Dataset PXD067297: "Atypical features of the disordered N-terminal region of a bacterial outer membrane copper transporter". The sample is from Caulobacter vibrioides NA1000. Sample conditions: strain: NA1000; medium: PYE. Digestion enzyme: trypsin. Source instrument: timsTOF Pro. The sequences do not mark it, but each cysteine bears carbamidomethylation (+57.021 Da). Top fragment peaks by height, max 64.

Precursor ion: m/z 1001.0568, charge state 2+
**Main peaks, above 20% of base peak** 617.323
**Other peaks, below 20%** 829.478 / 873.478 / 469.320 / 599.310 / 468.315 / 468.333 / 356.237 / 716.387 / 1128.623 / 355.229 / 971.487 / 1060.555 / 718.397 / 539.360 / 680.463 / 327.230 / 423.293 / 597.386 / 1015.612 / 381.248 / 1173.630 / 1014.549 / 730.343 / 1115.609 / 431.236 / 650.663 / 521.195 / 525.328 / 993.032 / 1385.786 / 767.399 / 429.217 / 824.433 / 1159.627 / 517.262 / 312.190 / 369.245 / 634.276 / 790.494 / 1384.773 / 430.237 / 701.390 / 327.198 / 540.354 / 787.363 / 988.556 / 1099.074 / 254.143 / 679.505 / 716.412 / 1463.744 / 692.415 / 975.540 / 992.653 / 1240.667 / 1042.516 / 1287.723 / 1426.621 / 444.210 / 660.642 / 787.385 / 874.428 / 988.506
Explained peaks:
617.323  y(7)
716.387  y(8) +V
829.478  y(9) +L
1128.623  y(12) +DAI
767.399  y(16)^2
355.229  b(4)
468.315  b(5) +L
539.360  b(6) +A
873.478  b(9) +GNY
988.506  b(10) +D
1384.773  b(14)
599.310  y(7)-H2O
692.415  b(8)-H2O
971.487  b(10)-NH3
1042.516  b(11)-NH3
369.245  int LALA
381.248  int LVPA
423.293  int ILVP
1385.786  b(14) iso1
Rank 1: AVLALAGNYDAILVPATSGGK
Estimated confidence: 90%
Runners-up: -
Elemental formula: C90H149N23O28
Monoisotopic mass: 2000.0942 Da
Backbone bonds with an ion: 8 of 20
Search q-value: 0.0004
Protein match: Electron transfer flavoprotein subunit alpha (CCNA_00763, A0A0H3C7R1)
Protein's organism: Caulobacter vibrioides
Precursor neutral mass: 2000.099 Da
Termini: one end was not made by the enzyme
Stretches of unproven order: A1-A4, G7-Y9, A11-I12, P15-K21